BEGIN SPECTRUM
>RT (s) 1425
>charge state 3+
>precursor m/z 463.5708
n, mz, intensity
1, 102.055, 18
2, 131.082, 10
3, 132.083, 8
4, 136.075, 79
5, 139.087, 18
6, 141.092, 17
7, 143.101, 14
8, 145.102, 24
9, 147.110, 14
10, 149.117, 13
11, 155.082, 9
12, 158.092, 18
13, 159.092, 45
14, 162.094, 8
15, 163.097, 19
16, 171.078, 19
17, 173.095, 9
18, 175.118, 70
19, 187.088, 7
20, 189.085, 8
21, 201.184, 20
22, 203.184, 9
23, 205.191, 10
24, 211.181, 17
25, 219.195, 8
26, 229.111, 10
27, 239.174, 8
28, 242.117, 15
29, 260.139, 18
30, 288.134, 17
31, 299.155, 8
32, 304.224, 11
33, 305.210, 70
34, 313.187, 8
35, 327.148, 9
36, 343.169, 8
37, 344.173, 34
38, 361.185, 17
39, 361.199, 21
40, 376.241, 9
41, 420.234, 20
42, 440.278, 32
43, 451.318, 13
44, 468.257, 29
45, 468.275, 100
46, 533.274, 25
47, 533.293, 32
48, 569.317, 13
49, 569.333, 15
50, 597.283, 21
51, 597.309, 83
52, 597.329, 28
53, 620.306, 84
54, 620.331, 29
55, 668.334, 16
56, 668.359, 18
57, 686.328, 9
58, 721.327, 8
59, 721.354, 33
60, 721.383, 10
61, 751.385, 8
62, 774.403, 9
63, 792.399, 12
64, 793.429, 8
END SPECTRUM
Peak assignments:
175.118 → y1 +R
361.199 → y2 +W
533.274 → y4 +AT
620.306 → y5 +S
721.354 → y6 +T
361.185 → y6++
792.399 → y7 +A
468.275 → b1 +(itraq8)-Y
597.309 → b2 +E
668.359 → b3 +A
158.092 → y1-NH3
344.173 → y2-NH3
774.403 → y7-H2O
751.385 → b4-H2O
440.278 → a1
569.317 → a2
189.085 → int(TS)
260.139 → int(TW-CO)
288.134 → int(TW)
102.055 → imm E
136.075 → imm Y
159.092 → imm W
305.210 → whole tag
Plausible peptides: {"(itraq8)-YEATSATWR": "very high"}
PTMs: an iTRAQ 8-plex tag on the N-terminus
Precursor mass error: -9.6 ppm
Intensity explained: 59%
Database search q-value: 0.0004
Source protein: Neutral ceramidase (ASAH2, A0ABI7WCU4)
Position in protein: 690-698
Order taken from the database: A6-T7

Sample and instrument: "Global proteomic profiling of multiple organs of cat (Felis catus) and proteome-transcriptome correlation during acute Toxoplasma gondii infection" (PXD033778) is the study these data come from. The sample was obtained from Felis catus. Digest: trypsin. The instrument in this experiment was TripleTOF 5600.